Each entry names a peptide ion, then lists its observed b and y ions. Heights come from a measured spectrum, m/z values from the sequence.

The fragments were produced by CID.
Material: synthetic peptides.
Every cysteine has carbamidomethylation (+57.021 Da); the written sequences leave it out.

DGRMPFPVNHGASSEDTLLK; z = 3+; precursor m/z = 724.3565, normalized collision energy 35
260.197 <9> y2
279.129 <2> b5^2+
295.181 <1> y5^2+
329.157 <7> b3
373.281 <6> y3
401.189 <9> b7^2+
403.219 <3> y7^2+
450.723 <6> b8^2+
460.197 <8> b4
474.329 <26> y4
482.253 <5> y9^2+
510.764 <5> y10^2+
557.250 <6> b5
576.274 <36> b10^2+
579.293 <38> y11^2+
589.356 <16> y5
604.785 <34> b11^2+
636.315 <27> y12^2+
640.304 <37> b12^2+
683.820 <17> b13^2+
685.849 <100> y13^2+
704.318 <62> b6
718.398 <3> y6
727.336 <1> b14^2+
734.376 <10> y14^2+
791.857 <25> b15^2+
801.371 <11> b7
805.430 <14> y7
849.370 <60> b16^2+
856.436 <20> y16^2+
892.462 <45> y8
899.894 <29> b17^2+
900.440 <65> b8
921.956 <14> y17^2+
956.436 <64> b18^2+
963.499 <31> y9
1012.978 <22> b19^2+
1014.483 <52> b9
1020.521 <69> y10
1028.518 <3> y19^2+
1151.542 <4> b10
1157.580 <11> y11
1208.563 <3> b11
1271.623 <7> y12
1279.600 <1> b12
1370.691 <1> y13
1453.664 <1> b14
1467.744 <1> y14
1614.812 <1> y15
1697.734 <1> b16

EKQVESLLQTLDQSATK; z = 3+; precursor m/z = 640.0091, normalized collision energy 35
243.140 <1> b4^2+
248.160 <7> y2
258.145 <1> b2
267.648 <1> y5^2+
319.198 <6> y3
325.161 <1> y6^2+
351.177 <1> b6^2+
381.703 <2> y7^2+
386.203 <2> b3
406.230 <12> y4
432.227 <12> y8^2+
464.261 <12> b8^2+
485.272 <7> b4
496.256 <14> y9^2+
528.290 <28> b9^2+
534.288 <13> y5
552.798 <16> y10^2+
578.814 <40> b10^2+
609.340 <3> y11^2+
614.314 <12> b5
635.356 <1> b11^2+
649.315 <100> y6
652.856 <8> y12^2+
692.870 <16> b12^2+
701.346 <5> b6
717.378 <8> y13^2+
756.899 <16> b13^2+
762.399 <30> y7
766.912 <2> y14^2+
800.415 <13> b14^2+
814.430 <10> b7
835.933 <22> b15^2+
863.447 <34> y8
886.457 <27> b16^2+
894.989 <1> y16^2+
927.515 <11> b8
991.505 <12> y9
1055.573 <6> b9
1104.589 <1> y10
1156.621 <2> b10
1384.732 <1> b12
1433.748 <1> y13

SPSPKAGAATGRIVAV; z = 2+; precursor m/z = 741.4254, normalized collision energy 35
272.124 <2> b3
288.192 <1> y3
369.177 <1> b4
384.206 <4> b9^2+
401.276 <1> y4
429.264 <1> y9^2+
463.241 <4> b11^2+
493.293 <1> y11^2+
497.272 <5> b5
541.291 <15> b12^2+
557.341 <25> y12^2+
557.377 <25> y5
568.309 <9> b6
597.833 <14> b13^2+
605.867 <100> y13^2+
614.398 <12> y6
625.330 <4> b7
647.367 <53> b14^2+
649.383 <67> y14^2+
682.886 <42> b15^2+
696.367 <5> b8
697.909 <6> y15^2+
715.446 <17> y7
767.405 <4> b9
786.483 <26> y8
857.520 <15> y9
868.452 <5> b10
914.542 <81> y10
925.474 <2> b11
985.579 <74> y11
1081.575 <1> b12
1113.674 <8> y12
1194.659 <1> b13
1210.727 <21> y13
1293.727 <1> b14
1297.759 <8> y14
1364.765 <1> b15
1394.811 <1> y15